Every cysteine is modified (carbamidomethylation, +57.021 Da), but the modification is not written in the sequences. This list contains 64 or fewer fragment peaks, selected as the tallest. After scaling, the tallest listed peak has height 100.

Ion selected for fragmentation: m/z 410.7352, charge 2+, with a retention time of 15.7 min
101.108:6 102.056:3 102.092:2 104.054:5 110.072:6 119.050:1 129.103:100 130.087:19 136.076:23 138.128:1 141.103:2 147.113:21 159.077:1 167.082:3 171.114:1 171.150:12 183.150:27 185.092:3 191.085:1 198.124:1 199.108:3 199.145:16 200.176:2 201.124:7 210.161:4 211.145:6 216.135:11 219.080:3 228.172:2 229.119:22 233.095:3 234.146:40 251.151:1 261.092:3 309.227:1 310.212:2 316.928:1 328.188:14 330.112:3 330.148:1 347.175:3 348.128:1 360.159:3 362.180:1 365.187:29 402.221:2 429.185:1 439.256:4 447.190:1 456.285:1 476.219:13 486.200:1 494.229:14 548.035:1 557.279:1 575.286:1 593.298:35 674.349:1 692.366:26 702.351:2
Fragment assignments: 147.113 y1, 234.146 y2, 365.187 y3, 494.229 y4, 593.298 y5, 692.366 y6, 228.172 b2, 456.285 b4, 129.103 y1-H2O, 130.087 y1-NH3, 216.135 y2-H2O, 347.175 y3-H2O, 476.219 y4-H2O, 575.286 y5-H2O, 210.161 b2-H2O, 211.145 b2-NH3, 309.227 b3-H2O, 310.212 b3-NH3, 439.256 b4-NH3, 101.108 a1, 200.176 a2, 402.221 parent-NH3++, 171.150 internal VV-CO, 191.085 internal MS-CO, 199.145 internal VV, 201.124 internal VE-CO, 219.080 internal MS, 229.119 internal VE, 233.095 internal EM-CO, 261.092 internal EM, 328.188 internal VVE, 360.159 internal VEM, 447.190 internal VEMS, 102.056 E immonium, 104.054 M immonium
Possible sequences: {"KVVEMSK": "near certain"}
Mods: none; Theoretical neutral mass: 819.4524 Da; Share of listed intensity explained: 83%; Bonds covered: 6 of 6; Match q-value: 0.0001; Protein match: Small ribosomal subunit protein uS19 (rpsS, A0AA87NS25); Residues: 18-24; Observed mass: 819.456 Da; Residues the ladder does not order: none

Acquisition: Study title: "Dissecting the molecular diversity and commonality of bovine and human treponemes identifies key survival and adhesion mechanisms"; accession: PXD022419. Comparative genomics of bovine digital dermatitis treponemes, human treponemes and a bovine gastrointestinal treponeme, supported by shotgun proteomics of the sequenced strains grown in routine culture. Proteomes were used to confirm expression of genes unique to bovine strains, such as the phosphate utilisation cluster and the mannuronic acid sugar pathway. Cell pellets lysed in SDS/DTT with heating and sonication, FASP digestion with trypsin, desalted; nanoLC on a 50 cm C18 column with a 90 min gradient; Q Exactive data-dependent top-10 HCD. Recorded for this sample: organism: Treponema sp. T19; material: cell pellet. Enzymatic digestion was performed using trypsin. Data were collected on Q Exactive.